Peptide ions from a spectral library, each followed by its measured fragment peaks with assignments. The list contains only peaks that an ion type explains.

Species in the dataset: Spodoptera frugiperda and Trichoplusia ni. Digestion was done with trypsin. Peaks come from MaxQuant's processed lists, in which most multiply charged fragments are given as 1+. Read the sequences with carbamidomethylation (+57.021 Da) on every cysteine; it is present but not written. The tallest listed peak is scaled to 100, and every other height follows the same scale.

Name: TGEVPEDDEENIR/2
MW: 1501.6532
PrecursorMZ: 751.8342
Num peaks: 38
112.087 2 Imm-R-NH3
131.081 5 a2+
141.066 1 b2-H2O+
157.108 2 y1-H2O+
158.092 5 y1-NH3+
159.076 32 b2+
175.119 27 y1+
187.071 6 int(GE)
199.107 6 int(PE-CO)
201.123 5 int(EV-CO)
227.102 5 int(PE)
229.118 8 int(EV)
260.124 6 a3+
270.108 5 b3-H2O+
271.175 7 y2-NH3+
286.139 5 int(GEV)
288.118 66 b3+
288.202 74 y2+
342.128 2 int(PED)
359.192 4 a4+
369.176 2 b4-H2O+
385.219 1 y3-NH3+
387.186 5 b4+
402.245 4 y3+
457.156 3 int(PEDD)
531.289 4 y4+
549.738 1 y9-H2O++
586.199 1 int(PEDDE)
660.330 12 y5+
715.241 1 int(PEDDEE)
775.356 11 y6+
890.383 14 y7+
1001.414 2 y8-H2O+
1019.424 11 y8+
1098.472 1 y9-H2O+
1099.455 3 y9-NH3+
1116.478 100 y9+
1215.547 4 y10+
Confidence in the match: 99%